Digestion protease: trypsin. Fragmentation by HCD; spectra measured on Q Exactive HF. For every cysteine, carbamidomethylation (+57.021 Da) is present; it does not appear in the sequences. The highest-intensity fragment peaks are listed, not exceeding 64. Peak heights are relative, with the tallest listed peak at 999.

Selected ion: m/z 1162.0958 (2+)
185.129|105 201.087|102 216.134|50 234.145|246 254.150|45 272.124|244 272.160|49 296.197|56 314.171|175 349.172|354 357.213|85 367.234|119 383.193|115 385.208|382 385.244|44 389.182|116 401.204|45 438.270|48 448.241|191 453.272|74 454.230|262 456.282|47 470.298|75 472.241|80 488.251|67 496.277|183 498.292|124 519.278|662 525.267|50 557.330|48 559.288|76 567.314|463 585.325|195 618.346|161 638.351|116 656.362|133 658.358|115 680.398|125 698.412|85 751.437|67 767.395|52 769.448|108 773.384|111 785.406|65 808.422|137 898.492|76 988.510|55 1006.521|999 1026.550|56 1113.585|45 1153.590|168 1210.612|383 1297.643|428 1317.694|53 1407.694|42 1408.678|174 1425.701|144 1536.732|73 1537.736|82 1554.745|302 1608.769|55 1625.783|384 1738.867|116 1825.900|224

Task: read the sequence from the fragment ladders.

The 2+ precursor ion, m/z 1162.0958, has neutral mass 2322.177 Da.

y ladder as read from the C-terminus, with water plus a proton (19.018) as the base:
y2 234.145: +215.127 = possibly K + S (order not shown)
y3 349.172: +115.027 = D
y4 448.241: +99.069 = V
y5 519.278: +71.037 = A
y6 618.346: +99.068 = V
y7 808.422: +190.076 = W(+3.99)
y9 1006.521: +198.099 = possibly P + T (order not shown)
y10 1153.590: +147.069 = F
y11 1210.612: +57.022 = G
y12 1297.643: +87.031 = S
y13 1425.701: +128.058 = Q
y14 1554.745: +129.044 = E
y15 1625.783: +71.038 = A
y16 1738.867: +113.084 = L/I
y17 1825.900: +87.033 = S
Taking the last y ion from MH+ leaves 497.28 = a gap, not read here

Reading the b ions from the N-terminus, with a proton (1.007) as the start:
b2 185.129: +184.122 = possibly A + L/I (order not shown)
b3 314.171: +129.042 = E
b4 385.208: +71.037 = A
b5 498.292: +113.084 = L/I
b6 585.325: +87.033 = S
b7 698.412: +113.087 = L/I
b8 769.448: +71.036 = A
b9 898.492: +129.044 = E
b10 1026.550: +128.058 = Q
b11 1113.585: +87.035 = S

Combined: [184.122]EALSLAEQSGF[198.099]W[Trp->Kynurenin]VAVD[215.127]. These steps give only the mass of each gap. L is written for L/I.

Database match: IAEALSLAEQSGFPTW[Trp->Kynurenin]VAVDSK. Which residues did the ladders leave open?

IA accounts for the 184.122 gap (calc. 184.121).
PT accounts for the 198.099 gap (calc. 198.100).
SK accounts for the 215.127 gap (calc. 215.127).
Total: 2322.174 Da calculated, 2322.177 Da from the precursor.

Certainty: fairly high, 90%
Fragment matches:
| m/z | ion |
|---|---|
| 185.129 | b2 |
| 201.087 | int(AE) |
| 216.134 | y2-H2O |
| 234.145 | y2 |
| 254.150 | int(ALS-H2O) |
| 272.124 | int(AEA) |
| 272.160 | int(ALS) |
| 314.171 | b3 |
| 349.172 | y3 |
| 357.213 | a4 |
| 385.208 | b4 |
| 385.244 | int(ALSL) |
| 389.182 | int(PTW[Trp->Kynurenin]) |
| 401.204 | int(EALS) |
| 448.241 | y4 |
| 470.298 | a5 |
| 488.251 | int(PTW[Trp->Kynurenin]V) |
| 498.292 | b5 |
| 519.278 | y5 |
| 557.330 | a6 |
| 559.288 | int(PTW[Trp->Kynurenin]VA) |
| 567.314 | b6-H2O |
| 585.325 | b6 |
| 618.346 | y6 |
| 658.358 | int(PTW[Trp->Kynurenin]VAV) |
| 680.398 | b7-H2O |
| 698.412 | b7 |
| 751.437 | b8-H2O |
| 769.448 | b8 |
| 808.422 | y7 |
| 898.492 | b9 |
| 988.510 | y9-H2O |
| 1006.521 | y9 |
| 1026.550 | b10 |
| 1113.585 | b11 |
| 1153.590 | y10 |
| 1210.612 | y11 |
| 1297.643 | y12 |
| 1407.694 | y13-H2O |
| 1408.678 | y13-NH3 |
| 1425.701 | y13 |
| 1536.732 | y14-H2O |
| 1537.736 | y14-H2O iso1 |
| 1554.745 | y14 |
| 1608.769 | y15-NH3 |
| 1625.783 | y15 |
| 1738.867 | y16 |
| 1825.900 | y17 |